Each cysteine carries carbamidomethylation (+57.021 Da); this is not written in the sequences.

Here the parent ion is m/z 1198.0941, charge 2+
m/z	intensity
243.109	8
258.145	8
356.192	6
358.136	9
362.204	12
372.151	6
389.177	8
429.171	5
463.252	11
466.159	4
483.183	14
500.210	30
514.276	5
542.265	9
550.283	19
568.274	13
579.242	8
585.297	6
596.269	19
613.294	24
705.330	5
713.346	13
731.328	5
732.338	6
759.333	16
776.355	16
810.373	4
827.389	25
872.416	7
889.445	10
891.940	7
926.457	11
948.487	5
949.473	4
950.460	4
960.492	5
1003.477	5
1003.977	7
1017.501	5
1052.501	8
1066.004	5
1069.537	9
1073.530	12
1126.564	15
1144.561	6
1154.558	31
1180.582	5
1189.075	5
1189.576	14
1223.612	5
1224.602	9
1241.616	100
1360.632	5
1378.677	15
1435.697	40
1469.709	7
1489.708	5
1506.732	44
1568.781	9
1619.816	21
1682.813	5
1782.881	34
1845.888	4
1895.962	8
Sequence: AADNQIYIAGHPAFVNYSTSQK, 99%
Monoisotopic mass: 2394.1604 Da | Precursor mass error: +5.5 ppm | Bond coverage: 17 of 21 | Protein match: Heterogeneous nuclear ribonucleoprotein L (HNRNPL, P14866) | Protein positions: 157-178 | Organism: Homo sapiens
Peak assignments:
243.109: int. NQ
258.145: y2-NH3+
356.192: int. NQI
358.136: int. DNQ
362.204: y3+
372.151: b4+
429.171: int. ADNQ
463.252: y4+
483.183: b5-NH3+
500.210: b5+
550.283: y5+
585.297: a6+
596.269: b6-NH3+
613.294: b6+
713.346: y6+
759.333: b7-NH3+
776.355: b7+
827.389: y7+
872.416: b8-NH3+
889.445: b8+
891.940: y16++
926.457: y8+
948.487: y17++
1017.501: b10+
1052.501: b20-NH3++
1069.537: y19++
1073.530: y9+
1126.564: a11+
1144.561: y10+
1154.558: b11+
1189.075: precursor-H2O++
1189.576: precursor-NH3++
1223.612: y11-H2O+
1241.616: y11+
1378.677: y12+
1435.697: y13+
1469.709: b14+
1489.708: y14-NH3+
1506.732: y14+
1568.781: b15+
1619.816: y15+
1682.813: b16+
1782.881: y16+
1845.888: b17+
1895.962: y17+

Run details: Species: Homo sapiens. Experimental condition: run type: fraction series; material: cell lysate tryptic digest; method: 2D SCX-RP UHPLC-MS/MS, short gradients; fraction: SCX 50 mM salt step. The experiment used HCD for fragmentation.